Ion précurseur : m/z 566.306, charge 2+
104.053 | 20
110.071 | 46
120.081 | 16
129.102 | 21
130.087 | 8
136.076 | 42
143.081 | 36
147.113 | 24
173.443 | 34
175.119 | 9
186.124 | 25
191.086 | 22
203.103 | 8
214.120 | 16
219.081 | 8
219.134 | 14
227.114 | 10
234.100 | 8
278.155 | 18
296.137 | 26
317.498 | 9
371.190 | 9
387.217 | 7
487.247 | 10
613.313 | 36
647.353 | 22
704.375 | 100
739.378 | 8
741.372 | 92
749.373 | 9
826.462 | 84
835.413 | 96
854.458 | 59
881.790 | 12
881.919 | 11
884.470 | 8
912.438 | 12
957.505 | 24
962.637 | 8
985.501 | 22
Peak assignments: 741.372 -> b6, 826.462 -> a7, 854.458 -> b7, 613.313 -> b5, 957.505 -> a8, 147.113 -> y1, 985.501 -> b8, 129.102 -> y1-H2O, 104.053 -> imm M, 278.155 -> y2, 371.190 -> b6++, 884.470 -> y7-NH3, 130.087 -> y1-NH3, 387.217 -> b3
Leading candidate: VMRPEQIMK, secure, 99%
Mods: none; Monoisotopic mass: 1130.5940 Da; Backbone bonds with an ion: 5 of 8; Taxon: Homo sapiens; Observed mass: 1130.597 Da; Residues the ladder does not order: V1-R3, P4-E5

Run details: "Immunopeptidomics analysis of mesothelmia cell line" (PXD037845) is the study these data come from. Source species: Homo sapiens. No digest: the peptides were measured without adding a protease. The measurements were made on Orbitrap Fusion.